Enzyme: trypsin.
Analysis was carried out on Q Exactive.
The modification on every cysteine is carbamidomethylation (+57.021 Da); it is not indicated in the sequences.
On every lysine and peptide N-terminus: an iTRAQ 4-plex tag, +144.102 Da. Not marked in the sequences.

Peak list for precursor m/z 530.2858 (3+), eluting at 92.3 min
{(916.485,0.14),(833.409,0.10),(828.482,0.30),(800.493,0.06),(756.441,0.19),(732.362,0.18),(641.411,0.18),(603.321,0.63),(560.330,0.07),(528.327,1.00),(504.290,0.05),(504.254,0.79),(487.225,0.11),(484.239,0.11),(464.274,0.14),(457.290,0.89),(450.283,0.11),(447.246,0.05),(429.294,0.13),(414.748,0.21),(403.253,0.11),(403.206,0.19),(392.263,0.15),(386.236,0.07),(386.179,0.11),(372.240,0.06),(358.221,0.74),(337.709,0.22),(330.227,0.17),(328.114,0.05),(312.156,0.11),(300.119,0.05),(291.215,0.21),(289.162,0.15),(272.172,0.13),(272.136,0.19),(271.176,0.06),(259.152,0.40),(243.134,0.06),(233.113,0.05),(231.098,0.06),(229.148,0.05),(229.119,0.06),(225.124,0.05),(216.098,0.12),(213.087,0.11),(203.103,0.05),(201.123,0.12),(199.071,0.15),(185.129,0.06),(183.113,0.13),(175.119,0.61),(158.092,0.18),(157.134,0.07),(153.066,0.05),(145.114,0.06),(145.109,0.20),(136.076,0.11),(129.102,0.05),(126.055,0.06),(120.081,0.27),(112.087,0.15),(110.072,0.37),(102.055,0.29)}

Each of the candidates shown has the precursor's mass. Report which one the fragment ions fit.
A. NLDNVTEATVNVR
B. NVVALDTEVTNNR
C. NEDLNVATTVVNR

B
The b and y ion matches total 3 for A, 13 for B and 3 for C.

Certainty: almost certain, 99%
Fragment ions:
imm E	102.055
imm R-NH3	112.087
cleaved tag	145.109
internal AL-CO	157.134
y1-NH3	158.092
y1	175.119
internal VT-H2O	183.113
internal AL	185.129
internal VT	201.123
internal TE-CO	203.103
internal TE-H2O	213.087
internal TN	216.098
internal LD	229.119
internal TE	231.098
b1	259.152
y2-NH3	272.136
y2	289.162
a2	330.227
b2	358.221
y3-NH3	386.179
y3	403.206
a3	429.294
b3	457.290
y4-NH3	487.225
y4	504.254
b4	528.327
y5	603.321
b5	641.411
y6	732.362
b6	756.441
y7	833.409